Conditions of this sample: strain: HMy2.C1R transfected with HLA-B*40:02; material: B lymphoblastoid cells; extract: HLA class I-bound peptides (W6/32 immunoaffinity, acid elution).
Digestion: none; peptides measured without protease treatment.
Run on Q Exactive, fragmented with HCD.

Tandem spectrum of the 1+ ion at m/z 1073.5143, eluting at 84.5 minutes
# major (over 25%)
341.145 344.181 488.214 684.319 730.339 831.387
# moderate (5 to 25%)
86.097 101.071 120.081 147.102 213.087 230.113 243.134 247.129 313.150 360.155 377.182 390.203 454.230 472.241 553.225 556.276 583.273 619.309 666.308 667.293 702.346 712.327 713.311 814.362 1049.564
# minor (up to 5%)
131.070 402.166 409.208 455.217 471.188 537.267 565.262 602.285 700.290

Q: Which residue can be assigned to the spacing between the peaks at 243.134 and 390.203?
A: Gap 147.069: phenylalanine (F), residue mass 147.068.

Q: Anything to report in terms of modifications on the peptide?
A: No modification to report.

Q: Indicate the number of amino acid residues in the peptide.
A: Residues: 9.

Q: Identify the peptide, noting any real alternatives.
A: LEFPDQPDI
Match confidence: 99%

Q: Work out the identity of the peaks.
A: 86.097 immonium L/I | 101.071 immonium Q | 120.081 immonium F | 213.087 internal PD | 243.134 b2 | 247.129 y2 | 341.145 internal PDQ | 344.181 y3 | 360.155 internal FPD | 390.203 b3 | 454.230 y4-H2O | 455.217 y4-NH3 | 472.241 y4 | 488.214 internal FPDQ | 553.225 internal PDQPD | 602.285 b5 | 666.308 y6-H2O | 667.293 y6-NH3 | 684.319 y6 | 702.346 a6 | 712.327 b6-H2O | 713.311 b6-NH3 | 730.339 b6 | 814.362 y7-NH3 | 831.387 y7